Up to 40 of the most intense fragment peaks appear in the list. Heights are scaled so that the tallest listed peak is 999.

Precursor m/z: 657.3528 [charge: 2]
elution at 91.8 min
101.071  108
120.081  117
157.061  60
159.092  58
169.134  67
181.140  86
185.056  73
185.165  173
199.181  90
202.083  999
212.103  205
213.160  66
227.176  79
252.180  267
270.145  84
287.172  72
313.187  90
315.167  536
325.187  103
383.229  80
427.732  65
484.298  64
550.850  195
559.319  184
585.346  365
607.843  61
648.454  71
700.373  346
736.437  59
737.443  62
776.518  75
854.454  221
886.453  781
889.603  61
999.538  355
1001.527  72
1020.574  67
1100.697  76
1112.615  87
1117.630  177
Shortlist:
1. SNLLWDTGVFR[+6.0201] [99%]
Elemental formula: C54[13C]6H90N16O17
Mass error: +3.0 ppm
Intensity explained: 60%
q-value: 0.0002
Observed mass: 1312.691 Da
Order taken from the database: S1-N2, G8-F10
Peak annotations: 120.081 -> immonium F, 159.092 -> immonium W, 181.140 -> y1, 185.056 -> b2-NH3, 199.181 -> int. LL-CO, 202.083 -> b2, 227.176 -> int. LL, 287.172 -> a3, 315.167 -> b3, 484.298 -> y4, 585.346 -> y5, 700.373 -> y6, 886.453 -> y7, 999.538 -> y8, 1112.615 -> y9

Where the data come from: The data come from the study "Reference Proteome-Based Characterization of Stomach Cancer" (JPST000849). The material is from Homo sapiens. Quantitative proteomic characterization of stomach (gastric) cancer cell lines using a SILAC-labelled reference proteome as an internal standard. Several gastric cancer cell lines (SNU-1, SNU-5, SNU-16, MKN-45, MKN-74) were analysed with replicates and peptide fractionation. Experimental condition: strain: SNU-1; material: cells; health: stomach cancer; fraction: fraction 7. The sample was digested using trypsin. Precursors were fragmented using HCD; instrument: Q Exactive.